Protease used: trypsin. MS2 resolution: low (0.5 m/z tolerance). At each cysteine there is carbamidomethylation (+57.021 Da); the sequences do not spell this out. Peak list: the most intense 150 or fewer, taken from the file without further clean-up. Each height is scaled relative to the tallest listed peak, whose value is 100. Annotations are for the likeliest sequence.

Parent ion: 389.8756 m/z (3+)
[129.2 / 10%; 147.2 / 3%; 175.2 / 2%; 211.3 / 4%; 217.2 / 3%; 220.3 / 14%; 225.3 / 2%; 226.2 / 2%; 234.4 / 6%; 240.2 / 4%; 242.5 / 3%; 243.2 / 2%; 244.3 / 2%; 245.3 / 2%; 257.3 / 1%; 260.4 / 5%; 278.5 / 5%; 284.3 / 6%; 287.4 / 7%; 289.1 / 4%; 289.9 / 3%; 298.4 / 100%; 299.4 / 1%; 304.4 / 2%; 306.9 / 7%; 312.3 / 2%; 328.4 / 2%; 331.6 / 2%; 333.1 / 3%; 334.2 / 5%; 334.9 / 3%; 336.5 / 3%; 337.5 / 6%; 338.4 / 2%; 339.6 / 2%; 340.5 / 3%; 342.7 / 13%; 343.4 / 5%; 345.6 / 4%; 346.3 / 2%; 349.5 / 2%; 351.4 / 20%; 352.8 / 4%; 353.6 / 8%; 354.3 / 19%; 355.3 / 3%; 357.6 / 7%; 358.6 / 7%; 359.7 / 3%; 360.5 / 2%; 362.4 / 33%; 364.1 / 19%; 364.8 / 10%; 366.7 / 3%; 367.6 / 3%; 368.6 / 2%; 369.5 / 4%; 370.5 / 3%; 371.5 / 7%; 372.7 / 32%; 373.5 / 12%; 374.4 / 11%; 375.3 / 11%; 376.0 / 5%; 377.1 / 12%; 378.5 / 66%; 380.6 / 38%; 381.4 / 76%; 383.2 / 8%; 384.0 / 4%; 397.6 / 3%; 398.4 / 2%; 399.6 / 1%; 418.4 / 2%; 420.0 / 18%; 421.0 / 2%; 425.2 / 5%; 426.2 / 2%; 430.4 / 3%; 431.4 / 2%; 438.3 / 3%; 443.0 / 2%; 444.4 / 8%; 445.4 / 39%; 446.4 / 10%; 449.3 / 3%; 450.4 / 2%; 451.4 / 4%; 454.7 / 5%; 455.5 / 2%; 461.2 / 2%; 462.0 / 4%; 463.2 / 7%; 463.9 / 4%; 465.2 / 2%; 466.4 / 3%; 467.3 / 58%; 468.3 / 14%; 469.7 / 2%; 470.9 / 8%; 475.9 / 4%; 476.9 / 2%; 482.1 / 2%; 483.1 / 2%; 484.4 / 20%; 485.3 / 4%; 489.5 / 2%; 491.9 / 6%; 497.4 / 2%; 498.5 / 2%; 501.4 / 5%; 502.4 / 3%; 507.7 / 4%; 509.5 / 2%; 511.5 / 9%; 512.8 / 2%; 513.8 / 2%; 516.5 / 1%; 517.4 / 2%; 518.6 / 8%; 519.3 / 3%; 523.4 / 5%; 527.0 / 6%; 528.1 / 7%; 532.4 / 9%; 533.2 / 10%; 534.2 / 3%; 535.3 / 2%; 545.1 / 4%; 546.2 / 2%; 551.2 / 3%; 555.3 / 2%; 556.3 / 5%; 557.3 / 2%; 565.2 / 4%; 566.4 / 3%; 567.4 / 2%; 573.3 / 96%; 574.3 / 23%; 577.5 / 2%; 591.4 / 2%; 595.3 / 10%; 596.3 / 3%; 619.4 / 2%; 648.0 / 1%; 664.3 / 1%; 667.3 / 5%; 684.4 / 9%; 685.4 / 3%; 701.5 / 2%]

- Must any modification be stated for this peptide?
  Negative.

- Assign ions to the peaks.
  147.2 [y1 +K], 445.4 [y4 +ANI], 573.3 [y5 +Q], 701.5 [y6 +Q], 351.4 [y6^2], 354.3 [b3 +HSE], 467.3 [b4 +I], 595.3 [b5 +Q], 298.4 [b5^2], 362.4 [b6^2 +Q], 511.5 [b9^2 +ANI], 129.2 [y1-H2O], 355.3 [b3 13C], 446.4 [y4 13C], 468.3 [b4 13C], 574.3 [y5 13C], 596.3 [b5 13C]

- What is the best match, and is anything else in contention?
  HSEIQQANIK
How sure: 0.99
Alternatives: none in contention

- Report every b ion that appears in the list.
  b3, b4, b5, b6 and b9.

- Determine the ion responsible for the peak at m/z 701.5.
  m/z 701.5 is y6: the last 6 residues (QQANIK), charge 1+.